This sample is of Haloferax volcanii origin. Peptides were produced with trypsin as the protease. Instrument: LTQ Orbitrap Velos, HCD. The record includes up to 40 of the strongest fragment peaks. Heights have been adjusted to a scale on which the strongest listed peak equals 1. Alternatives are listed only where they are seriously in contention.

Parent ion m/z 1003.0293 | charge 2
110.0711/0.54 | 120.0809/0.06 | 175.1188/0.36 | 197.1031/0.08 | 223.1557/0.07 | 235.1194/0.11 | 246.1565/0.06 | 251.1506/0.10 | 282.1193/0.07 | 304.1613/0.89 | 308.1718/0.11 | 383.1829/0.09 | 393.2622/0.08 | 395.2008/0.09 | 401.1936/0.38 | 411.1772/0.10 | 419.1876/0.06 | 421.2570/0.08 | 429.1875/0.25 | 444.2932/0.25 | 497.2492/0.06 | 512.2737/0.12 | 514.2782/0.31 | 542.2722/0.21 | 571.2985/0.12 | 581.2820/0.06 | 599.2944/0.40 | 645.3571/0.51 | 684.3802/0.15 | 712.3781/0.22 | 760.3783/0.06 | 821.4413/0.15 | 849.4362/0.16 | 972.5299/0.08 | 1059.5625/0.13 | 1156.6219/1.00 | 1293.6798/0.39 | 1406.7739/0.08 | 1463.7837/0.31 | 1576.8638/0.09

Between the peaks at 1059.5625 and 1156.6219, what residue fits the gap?
For a gap of 97.0594, the match is proline (P), with residue mass 97.0528.

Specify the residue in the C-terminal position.
Arginine [R].

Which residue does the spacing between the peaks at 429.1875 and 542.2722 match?
They sit 113.0847 apart, and that matches leucine or isoleucine (L/I) (residue mass 113.0841).

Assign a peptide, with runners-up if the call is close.
FGSHLGIHPSLVDLLDER [firm]

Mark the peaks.
immonium H (110.0711), immonium F (120.0809), y1 (175.1188), int(HL-CO) (223.1557), int(HP) (235.1194), int(HL) (251.1506), int(GSH) (282.1193), y2 (304.1613), int(HLG) (308.1718), int(GSHL) (395.2008), a4 (401.1936), b4-H2O (411.1772), y3 (419.1876), int(HLGI) (421.2570), b4 (429.1875), int(PSLVD) (512.2737), a5 (514.2782), b5 (542.2722), a6 (571.2985), b6-H2O (581.2820), b6 (599.2944), y5 (645.3571), a7 (684.3802), b7 (712.3781), y6 (760.3783), a8 (821.4413), b8 (849.4362), y8 (972.5299), y9 (1059.5625), y10 (1156.6219), y11 (1293.6798), y12 (1406.7739), y13 (1463.7837), y14 (1576.8638)

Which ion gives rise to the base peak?
m/z 1156.6219: y10, the last 10 residues (PSLVDLLDER), charge 1+.

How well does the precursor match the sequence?
The calculated m/z comes out at 1003.0287, for an error of +0.6 ppm.